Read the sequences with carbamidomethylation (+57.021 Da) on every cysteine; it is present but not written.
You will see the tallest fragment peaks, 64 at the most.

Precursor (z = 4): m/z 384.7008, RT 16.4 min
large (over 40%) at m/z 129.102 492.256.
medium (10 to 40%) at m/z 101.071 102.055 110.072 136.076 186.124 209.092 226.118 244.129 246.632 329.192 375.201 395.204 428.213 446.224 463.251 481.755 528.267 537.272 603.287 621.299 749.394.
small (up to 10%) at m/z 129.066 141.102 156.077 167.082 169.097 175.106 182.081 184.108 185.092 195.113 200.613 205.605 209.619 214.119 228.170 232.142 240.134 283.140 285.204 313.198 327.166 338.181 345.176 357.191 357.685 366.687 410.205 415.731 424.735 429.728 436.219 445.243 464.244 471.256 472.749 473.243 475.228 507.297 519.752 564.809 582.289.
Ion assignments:
y1 +Y 182.08
y2 +R 338.18
y3 +G 395.20
y4 +P 492.26
y4(2+) 246.63
y5 +E 621.30
y6 +K 749.39
y6(2+) 375.20
y7(2+) +V 424.74
y8(2+) +N 481.76
b2 +DK 244.13
b3 +T 345.18
b4 +T 446.22
y4-17 475.23
y5-18 603.29
y6-17(2+) 366.69
y7-18(2+) 415.73
y8-18(2+) 472.75
y8-17(2+) 473.24
y9-17(2+) 537.27
b2-18 226.12
b3-18 327.17
b4-18 428.21
internal-NV-28 186.12
internal-NV 214.12
internal-VK 228.17
internal-NVKE 471.26
imm. Q 101.07
imm. E 102.06
imm. Y 136.08
Peptide candidates:
  DKTTQNVKEPGRY 98%
Mods: none
Formula: C65H106N20O23
Theoretical neutral mass: 1534.7740 Da
Precursor mass error: +0.1 ppm
Matched intensity: 60%
Bond coverage: 11 of 12
Protein match: Regulator of G-protein signaling 7 (RGS7, P49802)
Organism: Homo sapiens
Measured neutral mass: 1534.774 Da

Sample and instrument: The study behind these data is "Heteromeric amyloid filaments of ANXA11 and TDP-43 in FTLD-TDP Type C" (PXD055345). The biological material was derived from Homo sapiens. Recorded for this sample: material: prefrontal cortex, sarkosyl-insoluble filament extract; clinical group: FTLD-TDP type C; extract: sarkosyl-insoluble, chymotrypsin digest; fraction: 1. Digestion protease: chymotrypsin. The instrument in this experiment was Q Exactive Plus; ions were fragmented by HCD.